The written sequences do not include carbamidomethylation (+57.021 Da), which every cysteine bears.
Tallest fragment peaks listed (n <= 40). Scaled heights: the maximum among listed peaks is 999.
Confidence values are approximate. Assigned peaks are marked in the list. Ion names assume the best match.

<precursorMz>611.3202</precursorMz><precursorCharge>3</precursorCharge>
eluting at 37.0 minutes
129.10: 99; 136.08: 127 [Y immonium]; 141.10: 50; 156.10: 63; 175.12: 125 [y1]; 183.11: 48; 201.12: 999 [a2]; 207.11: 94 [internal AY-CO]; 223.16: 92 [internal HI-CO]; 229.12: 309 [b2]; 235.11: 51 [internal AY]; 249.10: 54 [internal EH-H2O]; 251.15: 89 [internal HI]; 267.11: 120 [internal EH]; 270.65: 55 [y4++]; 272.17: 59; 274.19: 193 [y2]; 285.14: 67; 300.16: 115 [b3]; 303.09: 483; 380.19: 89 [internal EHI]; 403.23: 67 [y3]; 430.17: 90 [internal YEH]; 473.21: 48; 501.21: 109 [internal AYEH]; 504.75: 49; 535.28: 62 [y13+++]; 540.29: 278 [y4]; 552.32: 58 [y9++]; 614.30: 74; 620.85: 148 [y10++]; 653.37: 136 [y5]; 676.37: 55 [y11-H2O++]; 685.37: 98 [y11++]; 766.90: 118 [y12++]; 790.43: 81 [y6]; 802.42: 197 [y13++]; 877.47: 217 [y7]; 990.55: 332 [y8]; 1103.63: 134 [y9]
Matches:
#1 N[+0.9840]IAYEHILSHLHEVR (prob. 95%)
PTMs: deamidation on N1
Molecular formula: C82H126N24O24
Calculated monoisotopic mass: 1830.9377 Da
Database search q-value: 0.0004
Protein match: Carbonic anhydrase 14 (CA14, Q9ULX7)
Precursor neutral mass: 1830.939 Da

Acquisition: Sample organism: Homo sapiens. Experimental condition: material: lens fiber cells; extract: urea-insoluble fraction. Protein cleavage by trypsin. Fragmentation by HCD; spectra measured on Q Exactive.